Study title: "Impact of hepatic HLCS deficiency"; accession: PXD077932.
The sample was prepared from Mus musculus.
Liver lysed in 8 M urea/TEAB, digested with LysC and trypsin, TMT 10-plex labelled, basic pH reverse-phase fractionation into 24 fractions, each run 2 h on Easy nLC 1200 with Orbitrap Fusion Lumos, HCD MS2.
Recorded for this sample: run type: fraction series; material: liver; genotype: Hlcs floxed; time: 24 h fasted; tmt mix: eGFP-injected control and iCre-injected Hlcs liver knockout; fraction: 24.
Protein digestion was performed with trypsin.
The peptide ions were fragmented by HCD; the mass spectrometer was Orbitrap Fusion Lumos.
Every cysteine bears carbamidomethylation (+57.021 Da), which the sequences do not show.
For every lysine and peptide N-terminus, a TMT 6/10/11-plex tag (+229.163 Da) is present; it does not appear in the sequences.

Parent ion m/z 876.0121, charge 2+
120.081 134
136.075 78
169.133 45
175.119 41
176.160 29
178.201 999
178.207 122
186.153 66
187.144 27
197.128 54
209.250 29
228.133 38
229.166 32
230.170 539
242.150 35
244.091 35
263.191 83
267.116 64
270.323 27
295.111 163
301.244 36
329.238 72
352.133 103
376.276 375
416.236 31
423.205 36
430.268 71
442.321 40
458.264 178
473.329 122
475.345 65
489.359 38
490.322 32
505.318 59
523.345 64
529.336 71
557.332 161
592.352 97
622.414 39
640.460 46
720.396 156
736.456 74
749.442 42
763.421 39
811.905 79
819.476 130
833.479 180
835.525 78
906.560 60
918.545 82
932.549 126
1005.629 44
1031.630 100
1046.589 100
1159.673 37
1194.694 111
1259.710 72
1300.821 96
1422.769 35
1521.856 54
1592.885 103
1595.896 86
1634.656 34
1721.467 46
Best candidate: PMVYLVNLSEK (near certain, 99%)
Chemical formula: C75[13C]8H137N15[15N]2O21S
Error: -0.5 ppm
Explained intensity: 42%
Protein match: Obg-like ATPase 1 (Ola1, Q9CZ30)
Protein positions: 224-234
Observed mass: 1750.010 Da
Residues the ladder does not order: P1-M2
Peak identities:
136.075: imm. Y
230.170: tag ion
376.276: y1+
430.268: a2+
458.264: b2+
505.318: y2+
529.336: a3+
557.332: b3+
592.352: y3+
720.396: b4+
819.476: y5+
833.479: b5+
918.545: y6+
932.549: b6+
1031.630: y7+
1046.589: b7+
1159.673: b8+
1194.694: y8+